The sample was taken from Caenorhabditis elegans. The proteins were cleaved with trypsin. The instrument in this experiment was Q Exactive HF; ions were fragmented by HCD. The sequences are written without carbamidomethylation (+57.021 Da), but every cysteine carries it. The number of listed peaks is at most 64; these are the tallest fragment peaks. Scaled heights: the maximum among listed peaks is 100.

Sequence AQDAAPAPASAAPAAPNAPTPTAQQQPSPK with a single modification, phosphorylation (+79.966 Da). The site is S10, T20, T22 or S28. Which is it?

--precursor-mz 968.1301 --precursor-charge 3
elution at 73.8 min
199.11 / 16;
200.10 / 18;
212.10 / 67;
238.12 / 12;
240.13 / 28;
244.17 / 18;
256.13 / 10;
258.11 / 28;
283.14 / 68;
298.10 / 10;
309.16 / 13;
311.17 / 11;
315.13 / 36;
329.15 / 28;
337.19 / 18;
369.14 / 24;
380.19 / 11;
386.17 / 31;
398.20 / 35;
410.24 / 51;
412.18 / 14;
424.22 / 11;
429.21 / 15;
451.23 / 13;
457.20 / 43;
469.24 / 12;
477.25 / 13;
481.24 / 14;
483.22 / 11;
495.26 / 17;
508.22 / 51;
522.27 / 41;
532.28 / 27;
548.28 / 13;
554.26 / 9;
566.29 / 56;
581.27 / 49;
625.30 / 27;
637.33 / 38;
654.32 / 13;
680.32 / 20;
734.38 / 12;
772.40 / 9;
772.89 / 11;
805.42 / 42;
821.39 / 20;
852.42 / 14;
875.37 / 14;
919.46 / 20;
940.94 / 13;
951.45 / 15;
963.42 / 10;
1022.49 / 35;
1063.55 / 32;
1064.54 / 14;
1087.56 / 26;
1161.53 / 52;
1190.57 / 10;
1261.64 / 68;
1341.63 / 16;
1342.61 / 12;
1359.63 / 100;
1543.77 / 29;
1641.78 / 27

Site: S28. Peptide: AQDAAPAPASAAPAAPNAPTPTAQQQPS[Phospho]PK. y4 at 508.22 and y8 at 963.42 can be explained by S28 but not by T22. y4 at 508.22, y10²⁺ at 581.27 and y10 at 1161.53 will fit S28 but will not fit T20. Placement on S28 fits y4 at 508.22, y10 at 1161.53 and y12 at 1359.63; placement on S10 does not.

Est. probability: 0.99
Identified fragments: [(244.17, "y2"), (508.22, "y4"), (963.42, "y8"), (1161.53, "y10"), (581.27, "y10²⁺"), (1359.63, "y12"), (680.32, "y12²⁺"), (1641.78, "y15"), (821.39, "y15²⁺"), (940.94, "y18²⁺"), (200.10, "b2"), (315.13, "b3"), (386.17, "b4"), (457.20, "b5"), (554.26, "b6"), (625.30, "b7"), (951.45, "b11"), (1022.49, "b12"), (1190.57, "b14"), (1261.64, "b15"), (1543.77, "b18"), (410.24, "y4-H3PO4"), (875.37, "y7-NH3"), (1063.55, "y10-H3PO4"), (532.28, "y10-H3PO4²⁺"), (1342.61, "y12-NH3"), (772.40, "y15-H3PO4²⁺"), (298.10, "b3-NH3"), (369.14, "b4-NH3"), (1341.63, "b16-NH3"), (429.21, "a5"), (199.11, "PT internal"), (212.10, "PN internal"), (238.12, "PAS-H2O internal"), (240.13, "AAP internal"), (256.13, "PAS internal"), (258.11, "DAA internal"), (283.14, "APN internal"), (311.17, "AAPA internal"), (337.19, "APAP internal"), (380.19, "PNAP internal"), (398.20, "PTAQ internal"), (424.22, "PAPAS internal"), (451.23, "PAAPN internal"), (481.24, "PNAPT internal"), (495.26, "PAPASA internal"), (522.27, "PAAPNA internal"), (654.32, "PTAQQQ internal")]